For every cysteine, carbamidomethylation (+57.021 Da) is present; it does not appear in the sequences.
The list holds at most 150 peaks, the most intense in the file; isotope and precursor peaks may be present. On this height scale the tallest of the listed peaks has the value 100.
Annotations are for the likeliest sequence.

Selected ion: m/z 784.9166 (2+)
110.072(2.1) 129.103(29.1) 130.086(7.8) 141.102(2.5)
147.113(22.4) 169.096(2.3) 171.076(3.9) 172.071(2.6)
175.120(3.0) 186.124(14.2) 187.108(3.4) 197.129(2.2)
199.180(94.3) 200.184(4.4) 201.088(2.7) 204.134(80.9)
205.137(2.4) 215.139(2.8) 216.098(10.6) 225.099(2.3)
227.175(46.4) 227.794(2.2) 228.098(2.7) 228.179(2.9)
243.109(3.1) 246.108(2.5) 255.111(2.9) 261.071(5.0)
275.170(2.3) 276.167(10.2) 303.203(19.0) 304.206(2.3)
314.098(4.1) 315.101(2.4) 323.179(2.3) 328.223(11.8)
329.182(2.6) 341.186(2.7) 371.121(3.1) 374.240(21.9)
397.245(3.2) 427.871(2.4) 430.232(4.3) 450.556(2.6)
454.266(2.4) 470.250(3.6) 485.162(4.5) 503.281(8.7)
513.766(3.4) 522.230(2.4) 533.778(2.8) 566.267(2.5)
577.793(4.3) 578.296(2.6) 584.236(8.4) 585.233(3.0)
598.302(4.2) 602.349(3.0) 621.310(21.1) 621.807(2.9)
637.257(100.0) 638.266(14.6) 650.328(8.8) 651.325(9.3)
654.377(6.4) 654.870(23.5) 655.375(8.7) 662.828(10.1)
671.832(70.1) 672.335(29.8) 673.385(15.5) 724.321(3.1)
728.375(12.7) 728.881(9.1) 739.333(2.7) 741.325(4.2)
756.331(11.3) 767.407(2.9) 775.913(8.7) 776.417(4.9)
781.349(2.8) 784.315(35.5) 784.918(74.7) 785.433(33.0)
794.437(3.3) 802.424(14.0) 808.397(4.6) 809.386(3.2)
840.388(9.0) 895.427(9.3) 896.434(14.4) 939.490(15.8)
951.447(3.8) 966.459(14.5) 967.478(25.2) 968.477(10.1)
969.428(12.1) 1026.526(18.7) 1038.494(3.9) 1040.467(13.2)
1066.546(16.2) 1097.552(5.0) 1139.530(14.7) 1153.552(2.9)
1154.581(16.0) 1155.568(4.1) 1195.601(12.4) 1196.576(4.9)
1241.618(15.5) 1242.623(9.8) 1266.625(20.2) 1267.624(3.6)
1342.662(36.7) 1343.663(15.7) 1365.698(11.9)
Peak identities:
- immonium H, 110.07
- y1-H2O, 129.10
- y1-NH3, 130.09
- y1, 147.11
- y2-H2O, 186.12
- y2-NH3, 187.11
- internal IT-H2O, 197.13
- a2, 199.18
- a2 iso1, 200.18
- internal EA, 201.09
- y2, 204.13
- y2 iso1, 205.14
- internal IT, 215.14
- internal SGA, 216.10
- internal SH, 225.10
- b2, 227.18
- internal TSG-H2O, 228.10
- b2 iso1, 228.18
- internal TSG, 246.11
- y3, 303.20
- y3 iso1, 304.21
- b3, 328.22
- y4, 374.24
- b4-H2O, 397.25
- b5-H2O, 454.27
- y9++, 470.25
- y5, 503.28
- y10++, 513.77
- b11++, 533.78
- y12++, 577.79
- y12++ iso1, 578.30
- b12++, 598.30
- y6, 602.35
- y13++, 621.31
- y13++ iso1, 621.81
- y14-H2O++, 662.83
- y14++, 671.83
- y14++ iso1, 672.34
- y7, 673.39
- y15++, 728.38
- y15++ iso1, 728.88
- b8, 767.41
- p-H2O++, 775.91
- p-H2O++ iso1, 776.42
- p++, 784.92
- y8, 802.42
- b9, 896.43
- y9, 939.49
- b10, 967.48
- b10 iso1, 968.48
- y10, 1026.53
- b11, 1066.55
- y11, 1097.55
- y12, 1154.58
- b12, 1195.60
- y13, 1241.62
- y13 iso1, 1242.62
- b13, 1266.63
- b13 iso1, 1267.62
- y14, 1342.66
- y14 iso1, 1343.66
- b14, 1365.70
Potential peptides:
#1 LITSGASHEAVEAVGK (prob. 99%)
Chemical formula: C67H113N19O24
Precursor error: -1.2 ppm
Share of listed intensity explained: 68%
Bond coverage: 15 of 15
Source protein: Encapsulin nanocompartment cargo protein EncC (encC, Q1D3Y8)
Stretches of unproven order: none

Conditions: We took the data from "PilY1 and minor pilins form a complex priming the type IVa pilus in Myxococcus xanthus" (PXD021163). The sample derives from Myxococcus xanthus DK 1622. Sample details: strain: DK1622 derivative. The proteins were cleaved with trypsin. Recorded on Q Exactive.